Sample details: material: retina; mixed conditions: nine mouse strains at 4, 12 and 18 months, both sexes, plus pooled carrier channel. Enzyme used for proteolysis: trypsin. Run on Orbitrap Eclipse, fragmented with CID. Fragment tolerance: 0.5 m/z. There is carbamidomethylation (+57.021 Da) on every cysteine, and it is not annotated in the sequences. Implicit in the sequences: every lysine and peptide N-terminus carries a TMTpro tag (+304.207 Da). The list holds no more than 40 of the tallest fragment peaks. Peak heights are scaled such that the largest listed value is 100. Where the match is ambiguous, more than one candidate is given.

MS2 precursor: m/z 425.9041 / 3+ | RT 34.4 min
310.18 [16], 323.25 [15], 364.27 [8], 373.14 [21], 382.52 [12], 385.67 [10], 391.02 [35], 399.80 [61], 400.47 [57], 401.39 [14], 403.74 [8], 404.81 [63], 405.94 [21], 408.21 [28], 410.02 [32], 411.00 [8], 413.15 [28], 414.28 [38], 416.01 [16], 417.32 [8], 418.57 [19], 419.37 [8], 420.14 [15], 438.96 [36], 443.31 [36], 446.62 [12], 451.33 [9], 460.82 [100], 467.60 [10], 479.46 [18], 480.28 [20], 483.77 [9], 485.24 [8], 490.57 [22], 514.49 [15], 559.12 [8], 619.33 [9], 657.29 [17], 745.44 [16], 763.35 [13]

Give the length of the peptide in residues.
It contains 9 residues.

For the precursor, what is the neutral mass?
The neutral mass is 1274.690 Da, from (m/z − 1.00728) × 3.

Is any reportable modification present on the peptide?
No, nothing to report.

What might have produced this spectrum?
NAEGSLPQR (98%)

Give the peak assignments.
382.52 is b(5)++, 400.47 is y(3), 401.39 is y(3) isotope, 438.96 is b(6)++, 619.33 is b(3), 657.29 is y(6), 763.35 is b(5)

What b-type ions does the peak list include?
b3, b5 and b6.

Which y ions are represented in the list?
y3 and y6.

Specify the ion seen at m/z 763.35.
m/z 763.35 is labelled b(5), which refers to the first 5 residues (NAEGS), charge 1+.

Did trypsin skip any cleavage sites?
No missed sites.